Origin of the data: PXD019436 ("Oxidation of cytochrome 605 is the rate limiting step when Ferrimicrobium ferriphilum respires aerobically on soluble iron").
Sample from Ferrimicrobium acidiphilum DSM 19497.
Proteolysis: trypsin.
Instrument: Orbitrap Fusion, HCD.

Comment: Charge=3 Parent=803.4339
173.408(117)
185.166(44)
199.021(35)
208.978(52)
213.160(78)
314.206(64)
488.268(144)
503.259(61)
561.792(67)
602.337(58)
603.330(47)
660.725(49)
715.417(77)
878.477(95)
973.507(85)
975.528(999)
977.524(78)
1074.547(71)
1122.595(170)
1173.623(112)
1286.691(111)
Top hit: VLTPAIEFTSNLFPYLVQAER
How sure: 90%
Mods: none; Chemical formula: C113H174N26O32; Calculated mass: 2407.2787 Da; Matched intensity: 80%; Bond coverage: 9 of 20; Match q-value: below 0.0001; Protein: Putative cysteine desulfurase (csd2, A0A0D8FWW1); Protein positions: 97-117; Species: Ferrimicrobium acidiphilum; Measured neutral mass: 2407.280 Da
Matched peaks: 185.17 -> a2 | 213.16 -> b2 | 314.21 -> b3 | 488.27 -> y8++ | 503.26 -> y4 | 561.79 -> y9++ | 602.34 -> y5 | 715.42 -> y6 | 878.48 -> y7 | 975.53 -> y8 | 1122.60 -> y9 | 1173.62 -> b11 | 1286.69 -> b12